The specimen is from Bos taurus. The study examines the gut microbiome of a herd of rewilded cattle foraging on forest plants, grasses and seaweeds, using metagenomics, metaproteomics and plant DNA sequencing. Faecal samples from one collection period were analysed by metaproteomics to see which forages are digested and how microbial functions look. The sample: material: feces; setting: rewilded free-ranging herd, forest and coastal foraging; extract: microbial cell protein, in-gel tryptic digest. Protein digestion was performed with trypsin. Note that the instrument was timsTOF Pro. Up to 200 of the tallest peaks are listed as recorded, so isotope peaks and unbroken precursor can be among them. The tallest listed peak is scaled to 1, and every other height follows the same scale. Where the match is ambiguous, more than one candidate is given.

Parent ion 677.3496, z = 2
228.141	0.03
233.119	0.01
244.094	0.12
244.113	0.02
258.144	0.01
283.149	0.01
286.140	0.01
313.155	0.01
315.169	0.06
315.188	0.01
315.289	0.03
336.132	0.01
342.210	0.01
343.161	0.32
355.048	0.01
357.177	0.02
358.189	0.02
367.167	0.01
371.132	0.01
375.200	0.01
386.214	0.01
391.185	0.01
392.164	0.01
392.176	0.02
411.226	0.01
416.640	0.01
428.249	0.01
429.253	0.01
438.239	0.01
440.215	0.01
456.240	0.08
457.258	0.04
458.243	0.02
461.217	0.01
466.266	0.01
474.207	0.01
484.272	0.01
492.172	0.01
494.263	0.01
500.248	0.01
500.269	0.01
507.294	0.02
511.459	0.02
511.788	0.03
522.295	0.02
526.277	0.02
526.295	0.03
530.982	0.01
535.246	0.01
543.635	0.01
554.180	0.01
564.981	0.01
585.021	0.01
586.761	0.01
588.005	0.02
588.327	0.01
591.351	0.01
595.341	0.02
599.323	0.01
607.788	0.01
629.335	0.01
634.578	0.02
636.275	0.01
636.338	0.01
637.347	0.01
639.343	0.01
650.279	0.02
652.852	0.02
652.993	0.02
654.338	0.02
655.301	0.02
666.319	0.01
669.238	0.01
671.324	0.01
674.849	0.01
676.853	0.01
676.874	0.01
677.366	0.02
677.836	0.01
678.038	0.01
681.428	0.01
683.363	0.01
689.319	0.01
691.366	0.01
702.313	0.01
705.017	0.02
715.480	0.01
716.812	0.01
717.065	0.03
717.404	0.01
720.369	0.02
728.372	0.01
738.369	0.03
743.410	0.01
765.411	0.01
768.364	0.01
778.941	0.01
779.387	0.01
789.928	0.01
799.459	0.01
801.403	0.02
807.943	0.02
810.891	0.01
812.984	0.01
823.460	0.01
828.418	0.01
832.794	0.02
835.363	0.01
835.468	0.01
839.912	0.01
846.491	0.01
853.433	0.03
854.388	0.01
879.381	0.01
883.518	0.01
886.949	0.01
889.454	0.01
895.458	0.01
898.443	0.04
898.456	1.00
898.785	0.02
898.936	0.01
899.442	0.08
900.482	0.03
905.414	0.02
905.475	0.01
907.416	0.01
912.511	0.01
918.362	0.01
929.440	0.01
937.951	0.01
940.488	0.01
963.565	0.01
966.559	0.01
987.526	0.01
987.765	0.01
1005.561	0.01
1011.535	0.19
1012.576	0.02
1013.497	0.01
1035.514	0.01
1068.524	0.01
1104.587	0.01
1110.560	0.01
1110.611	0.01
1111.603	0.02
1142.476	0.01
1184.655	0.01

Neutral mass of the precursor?
Applying (m/z − 1.00728) × 2 yields 1352.685 Da.

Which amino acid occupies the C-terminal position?
It is arginine (R).

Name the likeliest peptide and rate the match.
DGAVIPFQGFFR
ID confidence: near certain, 99%
Other candidates: none found

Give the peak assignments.
  526.277 y4
  654.338 y5
  801.403 y6
  898.456 y7
  1011.535 y8
  1110.611 y9
  244.094 b3
  343.161 b4
  456.240 b5
  828.418 b8
  438.239 b5-H2O
  315.169 a4
  428.249 a5
  429.253 a5+i

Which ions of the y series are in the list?
y4, y5, y6, y7, y8 and y9.

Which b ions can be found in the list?
b3, b4, b5 and b8.

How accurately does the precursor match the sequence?
With a calculated m/z of 677.3511, the error comes to -2.3 ppm.

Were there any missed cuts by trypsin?
None were missed.